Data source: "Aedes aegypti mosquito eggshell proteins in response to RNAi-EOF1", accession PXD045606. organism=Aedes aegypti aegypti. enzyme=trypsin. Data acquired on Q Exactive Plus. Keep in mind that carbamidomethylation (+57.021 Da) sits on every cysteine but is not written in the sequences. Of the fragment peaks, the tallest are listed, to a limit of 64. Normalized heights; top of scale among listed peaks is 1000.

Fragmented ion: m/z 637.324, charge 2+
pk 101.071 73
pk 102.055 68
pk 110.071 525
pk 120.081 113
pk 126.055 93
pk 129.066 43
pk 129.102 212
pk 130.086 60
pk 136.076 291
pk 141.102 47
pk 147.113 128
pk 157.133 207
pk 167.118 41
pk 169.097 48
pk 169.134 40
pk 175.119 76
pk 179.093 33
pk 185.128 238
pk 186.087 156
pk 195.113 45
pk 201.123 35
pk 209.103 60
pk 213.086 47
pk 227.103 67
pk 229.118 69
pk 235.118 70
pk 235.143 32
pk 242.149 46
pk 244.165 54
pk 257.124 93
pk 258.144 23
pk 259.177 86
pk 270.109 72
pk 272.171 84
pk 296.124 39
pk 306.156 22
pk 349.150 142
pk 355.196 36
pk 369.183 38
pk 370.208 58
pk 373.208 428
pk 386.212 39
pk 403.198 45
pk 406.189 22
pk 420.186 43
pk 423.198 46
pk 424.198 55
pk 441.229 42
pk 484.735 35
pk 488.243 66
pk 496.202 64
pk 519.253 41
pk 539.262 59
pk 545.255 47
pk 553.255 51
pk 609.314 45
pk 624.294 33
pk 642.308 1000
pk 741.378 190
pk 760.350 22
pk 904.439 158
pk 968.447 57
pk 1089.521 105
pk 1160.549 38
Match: LAGQYVPGDPEK
Reliability: almost certain
Mods: none
Chemical formula: C57H88N14O19
Theoretical neutral mass: 1272.6350 Da
Explained intensity: 65%
Bonds covered: 9 of 11
Fragment assignments: 101.071 -> immonium Q, 102.055 -> immonium E, 129.066 -> int. AG, 129.102 -> y1-18, 130.086 -> y1-17, 136.076 -> immonium Y, 147.113 -> y1, 157.133 -> a2, 167.118 -> b2-18, 185.128 -> b2, 186.087 -> int. GQ, 213.086 -> int. DP, 227.103 -> int. PE, 242.149 -> b3, 257.124 -> int. AGQ, 258.144 -> y2-18, 270.109 -> int. PGD, 349.150 -> int. GQY, 355.196 -> y3-18, 370.208 -> b4, 373.208 -> y3, 420.186 -> int. AGQY, 496.202 -> int. PGDPE, 545.255 -> y5, 624.294 -> y6-18, 642.308 -> y6, 741.378 -> y7, 904.439 -> y8, 1089.521 -> y10, 1160.549 -> y11